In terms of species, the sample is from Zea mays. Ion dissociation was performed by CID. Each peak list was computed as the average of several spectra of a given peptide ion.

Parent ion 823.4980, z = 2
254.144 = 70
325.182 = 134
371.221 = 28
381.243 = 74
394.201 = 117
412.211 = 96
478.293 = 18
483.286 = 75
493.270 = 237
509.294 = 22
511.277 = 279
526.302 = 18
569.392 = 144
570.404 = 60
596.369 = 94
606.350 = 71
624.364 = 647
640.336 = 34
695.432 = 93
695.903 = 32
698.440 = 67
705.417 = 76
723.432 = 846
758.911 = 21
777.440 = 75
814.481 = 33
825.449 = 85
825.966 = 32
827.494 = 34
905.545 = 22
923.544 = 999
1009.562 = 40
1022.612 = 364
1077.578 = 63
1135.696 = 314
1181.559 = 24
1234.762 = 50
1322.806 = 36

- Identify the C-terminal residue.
  Lysine, K.

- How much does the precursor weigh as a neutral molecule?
  1644.981 Da, calculated as (m/z − 1.00728) × 2.

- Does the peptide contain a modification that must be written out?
  No reportable modification.

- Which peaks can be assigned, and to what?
  y(5) 569.392
y(6) 698.440
y(8) 923.544
y(9) 1022.612
y(10) 1135.696
y(11) 1234.762
b(3) 254.144
b(4) 325.182
b(5) 412.211
b(6) 511.277
b(7) 624.364
b(8) 723.432
b(11) 1077.578
y(8)-H2O 905.545
b(5)-H2O 394.201
b(6)-H2O 493.270
b(7)-H2O 606.350
b(8)-H2O 705.417
a(6) 483.286
a(7) 596.369
a(8) 695.432
precursor-H2O^2+ 814.481
ASVL internal 371.221
y(5) 13C 570.404

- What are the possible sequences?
  PGVASVLVPQEPVLLK [99%]

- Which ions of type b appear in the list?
  b3, b4, b5, b6, b7, b8 and b11.